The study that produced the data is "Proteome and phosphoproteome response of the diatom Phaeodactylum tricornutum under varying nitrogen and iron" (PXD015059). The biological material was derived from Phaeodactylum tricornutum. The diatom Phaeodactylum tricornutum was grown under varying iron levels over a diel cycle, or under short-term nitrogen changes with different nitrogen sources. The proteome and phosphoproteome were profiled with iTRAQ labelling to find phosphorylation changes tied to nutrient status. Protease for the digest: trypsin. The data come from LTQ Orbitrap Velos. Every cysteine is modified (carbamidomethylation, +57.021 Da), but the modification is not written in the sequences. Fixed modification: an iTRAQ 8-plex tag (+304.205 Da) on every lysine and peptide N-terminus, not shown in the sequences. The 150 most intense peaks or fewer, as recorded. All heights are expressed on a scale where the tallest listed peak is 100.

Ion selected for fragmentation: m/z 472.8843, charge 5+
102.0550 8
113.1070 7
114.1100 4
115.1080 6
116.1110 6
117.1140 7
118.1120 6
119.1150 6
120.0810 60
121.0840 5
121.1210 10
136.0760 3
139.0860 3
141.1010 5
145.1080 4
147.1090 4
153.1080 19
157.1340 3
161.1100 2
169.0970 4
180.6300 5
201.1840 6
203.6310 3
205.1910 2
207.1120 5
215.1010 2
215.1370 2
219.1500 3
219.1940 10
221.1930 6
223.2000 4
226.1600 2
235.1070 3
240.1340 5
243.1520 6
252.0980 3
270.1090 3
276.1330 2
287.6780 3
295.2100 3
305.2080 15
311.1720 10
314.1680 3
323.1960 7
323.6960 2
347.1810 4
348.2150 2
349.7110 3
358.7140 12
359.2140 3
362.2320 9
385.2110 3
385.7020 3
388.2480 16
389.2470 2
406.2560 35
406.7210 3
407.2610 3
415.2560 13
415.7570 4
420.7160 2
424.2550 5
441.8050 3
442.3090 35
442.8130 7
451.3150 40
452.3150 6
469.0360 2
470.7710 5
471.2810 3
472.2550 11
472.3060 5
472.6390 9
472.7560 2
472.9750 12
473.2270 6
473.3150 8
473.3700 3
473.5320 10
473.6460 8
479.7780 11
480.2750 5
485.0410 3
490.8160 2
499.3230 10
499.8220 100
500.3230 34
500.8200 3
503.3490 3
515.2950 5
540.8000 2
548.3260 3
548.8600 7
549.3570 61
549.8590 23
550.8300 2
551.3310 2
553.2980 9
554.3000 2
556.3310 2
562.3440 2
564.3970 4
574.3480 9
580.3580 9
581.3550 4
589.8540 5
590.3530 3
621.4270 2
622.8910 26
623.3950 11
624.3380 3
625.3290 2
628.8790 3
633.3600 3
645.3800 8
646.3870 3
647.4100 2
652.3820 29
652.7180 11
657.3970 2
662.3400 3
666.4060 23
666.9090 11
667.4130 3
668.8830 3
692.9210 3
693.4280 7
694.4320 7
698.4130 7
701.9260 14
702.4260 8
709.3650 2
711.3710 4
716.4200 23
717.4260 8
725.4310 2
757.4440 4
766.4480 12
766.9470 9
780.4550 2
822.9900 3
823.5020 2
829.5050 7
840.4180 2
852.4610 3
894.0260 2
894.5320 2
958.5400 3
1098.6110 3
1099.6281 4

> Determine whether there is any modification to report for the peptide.
No reportable modification.

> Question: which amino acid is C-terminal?
That is lysine (K).

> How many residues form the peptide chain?
Its length is 14 residues.

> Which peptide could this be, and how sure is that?
TPAAAIEASFVDKK [very strong, 99%]

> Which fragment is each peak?
102.0550	imm. E
113.1070	reporter
114.1100	reporter
115.1080	reporter
116.1110	reporter
117.1140	reporter
118.1120	reporter
119.1150	reporter
121.1210	reporter
141.1010	int PA-28
169.0970	int PA
207.1120	int SF-28
215.1010	int VD
226.1600	y1(2+)
235.1070	int SF
240.1340	int PAA
295.2100	y2(3+)
305.2080	whole tag
311.1720	int PAAA
314.1680	int AIE
406.2560	b1
407.2610	b1 13C
424.2550	int PAAAI
442.3090	y2(2+)
442.8130	y2(2+) 13C
451.3150	y1
452.3150	y1 13C
490.8160	y3-18(2+)
499.8220	y3(2+)
500.3230	y3(2+) 13C
500.8200	y3(2+) 13C2
549.3570	y4(2+)
549.8590	y4(2+) 13C
553.2980	int PAAAIE
554.3000	int PAAAIE 13C
556.3310	b3-18
574.3480	b3
622.8910	y5(2+)
623.3950	y5(2+) 13C
645.3800	b4
646.3870	b4 13C
652.3820	y13(3+)
652.7180	y13(3+) 13C
657.3970	y6-18(2+)
666.4060	y6(2+)
666.9090	y6(2+) 13C
667.4130	y6(2+) 13C2
692.9210	y7-18(2+)
698.4130	b5-18
701.9260	y7(2+)
702.4260	y7(2+) 13C
716.4200	b5
717.4260	b5 13C
757.4440	y8-18(2+)
766.4480	y8(2+)
766.9470	y8(2+) 13C
822.9900	y9(2+)
829.5050	b6
894.0260	y11(2+)
894.5320	y11(2+) 13C
958.5400	b7
1098.6110	b9-18

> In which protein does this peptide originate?
Small ribosomal subunit protein uS17 N-terminal domain-containing protein (PHATRDRAFT_28562, B7G2U6), residues 53 to 66.